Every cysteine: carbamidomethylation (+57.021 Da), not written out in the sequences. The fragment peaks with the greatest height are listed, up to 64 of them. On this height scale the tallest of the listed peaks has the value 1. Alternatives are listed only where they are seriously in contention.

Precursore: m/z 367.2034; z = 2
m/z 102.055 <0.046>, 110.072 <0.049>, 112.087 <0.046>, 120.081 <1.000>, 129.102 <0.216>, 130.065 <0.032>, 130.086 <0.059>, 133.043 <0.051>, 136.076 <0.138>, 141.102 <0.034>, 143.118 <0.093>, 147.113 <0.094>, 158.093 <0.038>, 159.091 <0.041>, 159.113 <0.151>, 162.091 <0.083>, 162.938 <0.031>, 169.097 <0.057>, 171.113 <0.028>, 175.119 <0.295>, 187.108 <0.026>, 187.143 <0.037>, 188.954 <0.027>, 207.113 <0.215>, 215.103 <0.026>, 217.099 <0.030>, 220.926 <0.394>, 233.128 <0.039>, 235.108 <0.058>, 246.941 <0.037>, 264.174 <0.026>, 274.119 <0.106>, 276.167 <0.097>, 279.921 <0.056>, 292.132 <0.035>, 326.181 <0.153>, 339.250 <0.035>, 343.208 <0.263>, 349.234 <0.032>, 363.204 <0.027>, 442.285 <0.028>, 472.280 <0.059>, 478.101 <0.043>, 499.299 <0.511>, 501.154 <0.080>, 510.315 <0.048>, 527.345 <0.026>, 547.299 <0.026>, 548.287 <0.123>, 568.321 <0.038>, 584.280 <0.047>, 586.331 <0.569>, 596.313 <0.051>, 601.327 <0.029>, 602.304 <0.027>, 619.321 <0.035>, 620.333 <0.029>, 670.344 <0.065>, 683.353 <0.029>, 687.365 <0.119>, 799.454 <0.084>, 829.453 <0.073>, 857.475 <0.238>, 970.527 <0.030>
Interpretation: FSGVPAR
Probability: 99%
Modifications: none; Molecular formula: C33H52N10O9; Calculated mass: 732.3919 Da; Mass error: +0.5 ppm; Matched intensity: 51%; Bond coverage: 5 of 6; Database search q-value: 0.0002; From protein: Anti-HIV fusion peptide monocolonal anitbody light chain vFP3.01 (A0A2S0DFH3); Protein positions: 60-66; Taxon: Mus musculus; Order taken from the database: P5-A6
Fragment matches:
* 120.081 = imm(F)
* 586.331 = y6
* 499.299 = y5
* 175.119 = y1
* 343.208 = y3
* 207.113 = a2
* 326.181 = y3-NH3
* 274.119 = b3-H2O
* 235.108 = b2
* 169.097 = internal-PA
* 112.087 = imm(R-NH3)
* 568.321 = y6-H2O
* 158.093 = y1-NH3
* 292.132 = b3
* 141.102 = internal-PA-CO
* 217.099 = b2-H2O

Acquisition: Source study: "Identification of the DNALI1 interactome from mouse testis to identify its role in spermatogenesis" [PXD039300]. Species: Mus musculus. Experimental condition: material: testis; genotype: wild type; treatment: anti-DNALI1 immunoprecipitation; extract: anti-DNALI1 immunoprecipitate; method: Orbitrap Fusion HCD DDA. Proteolysis: trypsin. Multiply charged fragments may be listed at their singly charged m/z, since the data were charge-deconvoluted.